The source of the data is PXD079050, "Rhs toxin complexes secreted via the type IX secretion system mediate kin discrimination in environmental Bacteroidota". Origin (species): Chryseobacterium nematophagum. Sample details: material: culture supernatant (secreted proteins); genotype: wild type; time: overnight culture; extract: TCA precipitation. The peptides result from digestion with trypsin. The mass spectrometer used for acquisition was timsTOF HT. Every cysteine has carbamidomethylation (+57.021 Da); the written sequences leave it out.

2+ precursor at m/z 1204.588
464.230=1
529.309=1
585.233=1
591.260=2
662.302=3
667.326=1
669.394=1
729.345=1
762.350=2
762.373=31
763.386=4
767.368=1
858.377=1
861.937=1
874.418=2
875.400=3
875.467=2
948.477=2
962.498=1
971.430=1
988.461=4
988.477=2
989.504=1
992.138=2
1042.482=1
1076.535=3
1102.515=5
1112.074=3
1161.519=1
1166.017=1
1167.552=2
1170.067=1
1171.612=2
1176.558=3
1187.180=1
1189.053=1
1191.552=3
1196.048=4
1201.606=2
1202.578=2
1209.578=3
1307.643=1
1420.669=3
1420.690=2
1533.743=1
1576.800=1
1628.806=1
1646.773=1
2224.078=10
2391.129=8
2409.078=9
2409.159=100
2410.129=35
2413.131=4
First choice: ANPTNYDVINVMNSIPNSTSTR (90%)
PTMs: none
Elemental formula: C100H162N30O37S
Calculated monoisotopic mass: 2407.1438 Da
Explained intensity: 21%
Precursor neutral mass: 2407.161 Da
Peak assignments: 762.373 is y7; 858.377 is b8-NH3; 875.400 is b8; 875.467 is y8; 962.498 is y9; 971.430 is b9-NH3; 988.477 is b9; 1076.535 is y10; 1102.515 is b10; 1196.048 is prec-NH3++; 1201.606 is b11; 1420.690 is y13; 1533.743 is y14; 1628.806 is b15-H2O; 1646.773 is b15